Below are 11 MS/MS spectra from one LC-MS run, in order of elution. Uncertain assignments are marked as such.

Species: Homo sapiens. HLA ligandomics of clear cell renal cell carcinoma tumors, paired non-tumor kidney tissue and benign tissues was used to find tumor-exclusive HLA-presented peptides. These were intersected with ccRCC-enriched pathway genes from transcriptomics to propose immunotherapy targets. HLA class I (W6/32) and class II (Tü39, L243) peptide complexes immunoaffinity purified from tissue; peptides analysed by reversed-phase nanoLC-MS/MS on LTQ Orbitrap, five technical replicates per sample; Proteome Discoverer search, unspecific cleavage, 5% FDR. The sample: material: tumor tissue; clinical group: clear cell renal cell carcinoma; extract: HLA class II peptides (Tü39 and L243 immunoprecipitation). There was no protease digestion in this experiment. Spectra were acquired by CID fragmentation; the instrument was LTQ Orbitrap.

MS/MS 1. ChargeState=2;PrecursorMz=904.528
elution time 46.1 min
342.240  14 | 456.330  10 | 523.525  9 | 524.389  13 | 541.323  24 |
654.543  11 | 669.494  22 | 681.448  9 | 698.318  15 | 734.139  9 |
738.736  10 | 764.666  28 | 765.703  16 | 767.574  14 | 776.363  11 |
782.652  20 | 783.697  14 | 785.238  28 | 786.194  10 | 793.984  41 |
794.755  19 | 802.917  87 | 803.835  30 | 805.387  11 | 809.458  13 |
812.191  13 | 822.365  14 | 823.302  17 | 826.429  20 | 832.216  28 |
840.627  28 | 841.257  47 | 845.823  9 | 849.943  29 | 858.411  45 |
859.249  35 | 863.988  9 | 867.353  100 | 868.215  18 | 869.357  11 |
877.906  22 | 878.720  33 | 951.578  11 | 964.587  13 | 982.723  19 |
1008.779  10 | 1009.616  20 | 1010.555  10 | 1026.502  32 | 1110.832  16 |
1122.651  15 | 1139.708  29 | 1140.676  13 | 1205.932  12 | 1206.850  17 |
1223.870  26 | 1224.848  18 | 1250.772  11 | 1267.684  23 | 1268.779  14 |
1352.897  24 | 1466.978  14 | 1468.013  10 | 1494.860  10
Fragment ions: y6+ = 698.318, y7+ = 826.429, y9+ = 1026.502, y11+ = 1267.684, y13+ = 1494.860, b11+ = 1223.870, b12+ = 1352.897, b13+ = 1466.978, b11-NH3+ = 1206.850, b14-NH3++ = 793.984
Best hit: KGKNIKIISKIENHEG
Confidence: 0.90
Molecular formula: C79H138N24O24; Backbone bonds with an ion: 8 of 15; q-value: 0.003

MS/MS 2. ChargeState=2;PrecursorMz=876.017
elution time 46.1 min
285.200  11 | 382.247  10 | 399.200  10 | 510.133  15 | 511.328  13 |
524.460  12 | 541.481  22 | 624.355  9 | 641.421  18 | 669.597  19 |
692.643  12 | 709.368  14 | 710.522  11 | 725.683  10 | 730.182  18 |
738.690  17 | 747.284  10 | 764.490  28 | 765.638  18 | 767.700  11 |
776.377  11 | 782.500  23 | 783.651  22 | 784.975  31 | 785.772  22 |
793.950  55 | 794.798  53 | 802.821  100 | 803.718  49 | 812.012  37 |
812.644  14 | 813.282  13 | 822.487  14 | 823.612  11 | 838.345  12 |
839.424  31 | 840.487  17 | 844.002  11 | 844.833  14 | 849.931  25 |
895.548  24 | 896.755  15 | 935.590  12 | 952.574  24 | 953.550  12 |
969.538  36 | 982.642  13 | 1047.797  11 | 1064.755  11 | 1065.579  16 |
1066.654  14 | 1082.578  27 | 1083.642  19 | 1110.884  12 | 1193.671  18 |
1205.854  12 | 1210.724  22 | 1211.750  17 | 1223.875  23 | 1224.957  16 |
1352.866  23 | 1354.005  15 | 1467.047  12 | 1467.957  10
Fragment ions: y8+ = 969.538, y9+ = 1082.578, y10+ = 1210.724, b7+ = 782.500, b9+ = 982.642, b12+ = 1352.866, y9-NH3+ = 1065.579, y10-NH3+ = 1193.671, b7-H2O+ = 764.490, b11-H2O+ = 1205.854, b14-NH3++ = 793.950
Best hit: KGKNIKIISKIENHE
Confidence: 0.90
Molecular formula: C77H135N23O23; Backbone bonds with an ion: 5 of 14; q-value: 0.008

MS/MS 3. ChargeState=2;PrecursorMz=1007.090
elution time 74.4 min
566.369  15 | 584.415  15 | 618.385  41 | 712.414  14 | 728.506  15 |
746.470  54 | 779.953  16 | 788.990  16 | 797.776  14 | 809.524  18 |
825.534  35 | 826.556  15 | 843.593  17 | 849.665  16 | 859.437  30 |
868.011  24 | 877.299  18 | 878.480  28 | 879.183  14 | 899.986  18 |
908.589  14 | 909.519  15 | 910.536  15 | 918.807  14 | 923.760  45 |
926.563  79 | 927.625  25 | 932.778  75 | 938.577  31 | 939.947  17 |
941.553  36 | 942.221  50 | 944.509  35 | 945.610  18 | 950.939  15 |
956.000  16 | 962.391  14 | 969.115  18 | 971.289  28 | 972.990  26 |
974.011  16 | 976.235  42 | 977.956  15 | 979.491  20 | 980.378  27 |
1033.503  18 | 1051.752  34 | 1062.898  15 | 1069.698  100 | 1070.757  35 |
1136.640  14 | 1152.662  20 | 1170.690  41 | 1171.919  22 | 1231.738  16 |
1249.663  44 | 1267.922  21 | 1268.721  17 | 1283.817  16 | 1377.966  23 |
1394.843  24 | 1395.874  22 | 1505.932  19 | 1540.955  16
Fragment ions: y7+ = 746.470, y10+ = 1069.698, y11+ = 1170.690, y12+ = 1283.817, y14+ = 1540.955, y16++ = 878.480, b8+ = 944.509, b12+ = 1395.874, b17++ = 941.553, y11-H2O+ = 1152.662, y13-NH3+ = 1394.843, b10-H2O+ = 1136.640, b13-H2O+ = 1505.932, b14-H2O++ = 788.990, b16-H2O++ = 868.011
Best hit: EKSKEQLTPLIKKAGTEL
Confidence: 0.90
Molecular formula: C89H157N23O29; Backbone bonds with an ion: 8 of 17; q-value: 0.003

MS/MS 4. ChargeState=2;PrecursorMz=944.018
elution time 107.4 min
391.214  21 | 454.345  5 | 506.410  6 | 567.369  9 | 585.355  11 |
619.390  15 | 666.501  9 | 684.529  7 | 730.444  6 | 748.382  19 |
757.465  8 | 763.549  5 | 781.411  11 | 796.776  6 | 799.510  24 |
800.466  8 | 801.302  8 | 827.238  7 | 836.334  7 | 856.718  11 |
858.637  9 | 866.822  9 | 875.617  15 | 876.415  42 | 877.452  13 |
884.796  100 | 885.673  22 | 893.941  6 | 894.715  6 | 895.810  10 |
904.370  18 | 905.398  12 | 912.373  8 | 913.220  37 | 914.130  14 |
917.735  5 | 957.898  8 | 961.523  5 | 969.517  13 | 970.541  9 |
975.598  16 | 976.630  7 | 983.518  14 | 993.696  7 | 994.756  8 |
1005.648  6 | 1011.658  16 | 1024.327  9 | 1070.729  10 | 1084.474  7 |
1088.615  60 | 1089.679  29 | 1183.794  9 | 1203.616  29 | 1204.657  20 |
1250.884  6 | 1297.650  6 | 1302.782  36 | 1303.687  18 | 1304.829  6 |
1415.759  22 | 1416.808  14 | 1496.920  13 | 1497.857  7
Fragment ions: y7+ = 876.415, y9+ = 1088.615, y10+ = 1203.616, y12+ = 1415.759, b6+ = 585.355, b8-H2O+ = 781.411, b8-H2O++ = 391.214
Best hit: GTQGKIVDLVKELDRDT
Confidence: 0.90
Molecular formula: C80H139N23O29; Backbone bonds with an ion: 5 of 16; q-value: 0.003

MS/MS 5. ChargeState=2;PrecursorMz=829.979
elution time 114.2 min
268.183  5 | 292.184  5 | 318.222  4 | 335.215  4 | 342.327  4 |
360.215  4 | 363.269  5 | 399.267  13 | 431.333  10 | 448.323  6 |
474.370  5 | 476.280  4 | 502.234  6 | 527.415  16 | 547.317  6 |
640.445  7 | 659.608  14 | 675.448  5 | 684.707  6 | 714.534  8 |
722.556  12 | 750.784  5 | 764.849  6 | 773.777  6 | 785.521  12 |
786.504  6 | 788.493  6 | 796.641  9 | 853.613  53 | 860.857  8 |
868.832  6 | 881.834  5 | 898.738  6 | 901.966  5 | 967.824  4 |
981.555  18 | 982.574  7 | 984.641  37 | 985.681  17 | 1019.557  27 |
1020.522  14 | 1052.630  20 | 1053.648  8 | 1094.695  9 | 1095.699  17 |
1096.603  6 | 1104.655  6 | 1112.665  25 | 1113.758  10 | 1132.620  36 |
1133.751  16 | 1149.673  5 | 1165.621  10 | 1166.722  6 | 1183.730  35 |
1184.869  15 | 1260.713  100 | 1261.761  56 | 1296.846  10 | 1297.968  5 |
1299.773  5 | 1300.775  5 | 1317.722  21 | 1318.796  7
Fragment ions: y4+ = 399.267, y6+ = 640.445, y9+ = 984.641, y10+ = 1112.665, y11+ = 1183.730, y12+ = 1296.846, b6+ = 547.317, b10+ = 1019.557, b11+ = 1132.620, b12+ = 1260.713, b13+ = 1317.722, y11-NH3+ = 1166.722, b13-H2O+ = 1299.773, b13-H2O+ isotope = 1300.775
Best hit: AGYALAQMGRLKGPLL
Confidence: 0.90
Molecular formula: C75H127N21O19S; Backbone bonds with an ion: 8 of 15; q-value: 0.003

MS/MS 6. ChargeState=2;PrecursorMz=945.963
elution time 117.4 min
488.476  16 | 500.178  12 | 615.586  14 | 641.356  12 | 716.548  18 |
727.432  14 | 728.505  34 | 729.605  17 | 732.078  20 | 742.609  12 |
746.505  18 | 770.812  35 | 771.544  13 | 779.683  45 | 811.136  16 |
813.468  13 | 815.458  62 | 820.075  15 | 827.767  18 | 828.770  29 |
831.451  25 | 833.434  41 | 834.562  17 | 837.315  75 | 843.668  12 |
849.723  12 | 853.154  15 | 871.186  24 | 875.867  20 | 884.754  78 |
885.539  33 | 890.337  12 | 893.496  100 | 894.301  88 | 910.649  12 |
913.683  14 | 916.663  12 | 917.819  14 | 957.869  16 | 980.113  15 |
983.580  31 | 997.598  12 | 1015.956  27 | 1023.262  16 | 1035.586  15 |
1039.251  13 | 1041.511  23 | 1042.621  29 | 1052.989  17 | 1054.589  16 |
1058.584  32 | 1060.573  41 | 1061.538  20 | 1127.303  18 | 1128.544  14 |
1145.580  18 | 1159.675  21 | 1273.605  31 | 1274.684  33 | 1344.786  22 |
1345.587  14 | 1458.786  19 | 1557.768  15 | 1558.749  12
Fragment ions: y8+ = 833.434, y10+ = 1060.573, y11+ = 1159.675, y12+ = 1274.684, b12+ = 1273.605, b15+ = 1557.768, y8-H2O+ = 815.458, b15+ isotope = 1558.749
Best hit: GEGPEFDVNLSKANVDIS
Confidence: 0.90
Molecular formula: C81H127N21O31; Backbone bonds with an ion: 6 of 17; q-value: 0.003

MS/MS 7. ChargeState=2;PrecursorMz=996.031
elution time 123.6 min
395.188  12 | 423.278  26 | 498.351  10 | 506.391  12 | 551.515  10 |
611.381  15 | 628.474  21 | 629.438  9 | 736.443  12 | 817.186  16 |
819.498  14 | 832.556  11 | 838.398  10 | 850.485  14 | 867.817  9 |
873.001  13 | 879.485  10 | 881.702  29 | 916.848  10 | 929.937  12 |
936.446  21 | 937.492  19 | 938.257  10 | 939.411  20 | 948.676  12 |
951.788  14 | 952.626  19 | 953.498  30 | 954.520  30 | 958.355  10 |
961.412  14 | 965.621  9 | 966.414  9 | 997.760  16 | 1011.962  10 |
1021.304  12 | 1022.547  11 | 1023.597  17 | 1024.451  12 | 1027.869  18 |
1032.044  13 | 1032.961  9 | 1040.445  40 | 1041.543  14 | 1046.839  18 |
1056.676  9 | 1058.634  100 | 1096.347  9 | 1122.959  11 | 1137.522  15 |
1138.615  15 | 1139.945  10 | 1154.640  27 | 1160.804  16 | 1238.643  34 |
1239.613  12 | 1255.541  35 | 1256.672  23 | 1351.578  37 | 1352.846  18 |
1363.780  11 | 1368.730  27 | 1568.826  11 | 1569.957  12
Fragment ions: y8+ = 953.498, y12+ = 1368.730, y14+ = 1568.826, b7+ = 736.443, y8-NH3+ = 936.446, y9-H2O+ = 1022.547, y10-NH3+ = 1137.522, y11-NH3+ = 1238.643
Best hit: PPEVTVLTNSPVELREPN
Confidence: 0.60

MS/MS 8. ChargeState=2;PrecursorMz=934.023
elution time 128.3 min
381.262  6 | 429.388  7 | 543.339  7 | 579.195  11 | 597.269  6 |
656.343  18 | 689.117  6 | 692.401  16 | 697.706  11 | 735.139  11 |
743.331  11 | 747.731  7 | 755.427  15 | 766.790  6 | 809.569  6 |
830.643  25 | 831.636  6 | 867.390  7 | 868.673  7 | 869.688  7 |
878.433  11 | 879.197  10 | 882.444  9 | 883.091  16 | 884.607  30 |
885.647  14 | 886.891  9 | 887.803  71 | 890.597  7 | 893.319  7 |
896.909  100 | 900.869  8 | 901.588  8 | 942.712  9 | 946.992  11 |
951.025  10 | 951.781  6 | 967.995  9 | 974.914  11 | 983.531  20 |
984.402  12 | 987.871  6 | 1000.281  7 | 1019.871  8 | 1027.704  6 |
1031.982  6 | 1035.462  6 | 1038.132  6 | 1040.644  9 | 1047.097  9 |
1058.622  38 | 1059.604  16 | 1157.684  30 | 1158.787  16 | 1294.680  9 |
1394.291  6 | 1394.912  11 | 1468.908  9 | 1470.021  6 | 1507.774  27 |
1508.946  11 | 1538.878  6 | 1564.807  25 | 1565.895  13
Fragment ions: y10+ = 1058.622, y11+ = 1157.684, b6+ = 597.269, b14+ = 1507.774, b15+ = 1564.807
Best hit: [Gln->pyro-Glu]-QVSTPTLVEVSRNLGKVG
Confidence: 0.90
Molecular formula: C81H139N23O27; Backbone bonds with an ion: 5 of 17; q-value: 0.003

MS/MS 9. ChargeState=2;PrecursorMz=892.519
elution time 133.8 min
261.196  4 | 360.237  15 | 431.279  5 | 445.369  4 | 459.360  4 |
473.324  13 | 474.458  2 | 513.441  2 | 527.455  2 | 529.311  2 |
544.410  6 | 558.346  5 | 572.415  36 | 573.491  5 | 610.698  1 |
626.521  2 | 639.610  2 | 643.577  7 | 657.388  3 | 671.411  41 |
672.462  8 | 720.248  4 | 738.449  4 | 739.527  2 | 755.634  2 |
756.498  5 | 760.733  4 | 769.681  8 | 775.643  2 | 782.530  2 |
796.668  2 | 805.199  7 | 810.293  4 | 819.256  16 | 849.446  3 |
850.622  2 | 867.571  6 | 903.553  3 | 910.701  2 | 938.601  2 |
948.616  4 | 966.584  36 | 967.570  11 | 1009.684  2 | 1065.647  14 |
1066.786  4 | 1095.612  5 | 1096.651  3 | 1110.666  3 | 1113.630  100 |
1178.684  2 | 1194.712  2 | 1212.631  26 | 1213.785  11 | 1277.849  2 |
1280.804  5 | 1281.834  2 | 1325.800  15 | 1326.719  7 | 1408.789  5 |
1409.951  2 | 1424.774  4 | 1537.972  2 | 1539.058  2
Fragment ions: y10+ = 1113.630, y12+ = 1325.800, b6+ = 671.411, b9+ = 1009.684, b10+ = 1110.666, b12+ = 1280.804, b14+ = 1537.972, y10-H2O+ = 1095.612, y11-H2O+ = 1194.712
Best hit: VPYVIVPLKTGLQEVE
Confidence: 0.90
Molecular formula: C84H138N18O24; Backbone bonds with an ion: 6 of 15; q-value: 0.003

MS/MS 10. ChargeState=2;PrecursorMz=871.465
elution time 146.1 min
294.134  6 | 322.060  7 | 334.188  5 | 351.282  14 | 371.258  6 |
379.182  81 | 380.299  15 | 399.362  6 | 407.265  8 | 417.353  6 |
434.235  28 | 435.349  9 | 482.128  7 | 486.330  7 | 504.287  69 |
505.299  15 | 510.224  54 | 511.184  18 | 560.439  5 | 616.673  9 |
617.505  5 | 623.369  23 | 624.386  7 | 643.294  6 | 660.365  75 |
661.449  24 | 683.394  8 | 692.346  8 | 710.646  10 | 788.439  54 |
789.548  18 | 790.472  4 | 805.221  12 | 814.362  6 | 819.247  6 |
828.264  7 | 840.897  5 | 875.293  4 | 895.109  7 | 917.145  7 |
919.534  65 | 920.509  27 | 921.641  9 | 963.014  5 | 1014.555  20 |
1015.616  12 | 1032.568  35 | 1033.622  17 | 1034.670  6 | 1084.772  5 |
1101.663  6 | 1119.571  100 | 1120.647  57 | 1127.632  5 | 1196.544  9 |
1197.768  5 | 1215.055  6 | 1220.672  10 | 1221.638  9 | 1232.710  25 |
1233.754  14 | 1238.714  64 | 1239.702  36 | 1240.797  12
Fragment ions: y6+ = 660.365, y7+ = 788.439, y9+ = 1032.568, y10+ = 1119.571, y11+ = 1232.710, b5+ = 510.224, b11+ = 1238.714, y9-H2O+ = 1014.555, b7-H2O+ = 692.346, b11-H2O+ = 1220.672, b11-NH3+ = 1221.638, b11+ isotope = 1239.702
Best hit: [Gln->pyro-Glu]-QPLGMISLMKRPPGFS
Confidence: 0.90
Molecular formula: C79H128N20O20S2; Backbone bonds with an ion: 6 of 15; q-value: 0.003

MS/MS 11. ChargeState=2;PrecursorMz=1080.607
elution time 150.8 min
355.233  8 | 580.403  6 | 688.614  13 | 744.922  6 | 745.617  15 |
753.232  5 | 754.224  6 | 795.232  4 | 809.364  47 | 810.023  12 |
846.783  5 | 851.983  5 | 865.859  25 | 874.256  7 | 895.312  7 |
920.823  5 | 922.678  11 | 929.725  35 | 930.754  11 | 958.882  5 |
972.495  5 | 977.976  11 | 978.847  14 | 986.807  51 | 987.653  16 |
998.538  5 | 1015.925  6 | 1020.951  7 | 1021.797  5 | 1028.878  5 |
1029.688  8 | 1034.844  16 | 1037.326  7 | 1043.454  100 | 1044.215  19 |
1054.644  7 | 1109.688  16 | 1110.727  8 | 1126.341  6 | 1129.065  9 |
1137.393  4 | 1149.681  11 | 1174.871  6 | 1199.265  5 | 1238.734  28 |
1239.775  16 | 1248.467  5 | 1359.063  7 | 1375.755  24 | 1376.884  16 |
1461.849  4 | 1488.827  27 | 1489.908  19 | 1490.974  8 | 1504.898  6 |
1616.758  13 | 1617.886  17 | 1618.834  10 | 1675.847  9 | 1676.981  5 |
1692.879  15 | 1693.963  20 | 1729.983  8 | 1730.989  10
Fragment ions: y14+ = 1692.879, b9+ = 1109.688, b10+ = 1238.734, b11+ = 1375.755, b12+ = 1488.827, b12++ = 744.922, b14+ = 1729.983, y14-NH3+ = 1675.847, b14+ isotope = 1730.989
Best hit: [Acetyl]-AQILPIRFQEHLQLQNLG
Confidence: 0.90
Molecular formula: C98H158N28O27; Backbone bonds with an ion: 6 of 17; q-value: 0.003